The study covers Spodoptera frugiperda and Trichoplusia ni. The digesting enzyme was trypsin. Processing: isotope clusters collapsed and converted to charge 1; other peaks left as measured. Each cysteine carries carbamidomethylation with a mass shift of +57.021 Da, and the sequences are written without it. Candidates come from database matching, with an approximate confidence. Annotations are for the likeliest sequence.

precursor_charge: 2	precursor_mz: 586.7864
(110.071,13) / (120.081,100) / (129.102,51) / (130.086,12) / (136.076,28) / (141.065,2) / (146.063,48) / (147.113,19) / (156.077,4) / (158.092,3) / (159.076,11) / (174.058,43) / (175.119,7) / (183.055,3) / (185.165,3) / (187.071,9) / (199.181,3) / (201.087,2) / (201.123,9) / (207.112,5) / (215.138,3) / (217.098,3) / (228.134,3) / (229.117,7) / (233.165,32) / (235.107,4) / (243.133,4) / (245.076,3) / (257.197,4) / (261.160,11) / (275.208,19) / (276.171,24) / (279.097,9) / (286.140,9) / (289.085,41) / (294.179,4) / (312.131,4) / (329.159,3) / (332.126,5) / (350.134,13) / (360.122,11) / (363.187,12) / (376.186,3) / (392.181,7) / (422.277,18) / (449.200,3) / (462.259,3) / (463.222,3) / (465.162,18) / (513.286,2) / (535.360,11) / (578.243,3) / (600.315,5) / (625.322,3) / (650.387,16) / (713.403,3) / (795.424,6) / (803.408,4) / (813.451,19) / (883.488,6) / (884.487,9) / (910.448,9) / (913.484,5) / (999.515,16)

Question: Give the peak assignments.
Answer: 120.081 -> Imm-F | 129.102 -> y(1)-H2O | 130.086 -> y(1)-NH3 | 136.076 -> Imm-Y | 146.063 -> a(1) | 147.113 -> y(1) | 159.076 -> int DA-CO | 174.058 -> b(1) | 187.071 -> int DA | 201.123 -> int DI-CO | 207.112 -> int AY-CO | 229.117 -> int DI | 233.165 -> int IF-CO | 235.107 -> int AY | 257.197 -> y(2)-H2O | 261.160 -> int IF | 275.208 -> y(2) | 276.171 -> int FK | 279.097 -> int YD | 289.085 -> b(2) | 332.126 -> a(3) | 350.134 -> int DAY | 360.122 -> b(3) | 376.186 -> int DIF | 392.181 -> int YDI | 422.277 -> y(3) | 463.222 -> int AYDI | 465.162 -> int DAYD | 535.360 -> y(4) | 650.387 -> y(5) | 813.451 -> y(6) | 884.487 -> y(7) | 999.515 -> y(8)

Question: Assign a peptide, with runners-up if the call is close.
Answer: (+42.01)-MDAYDIFKK
Conf.: 99%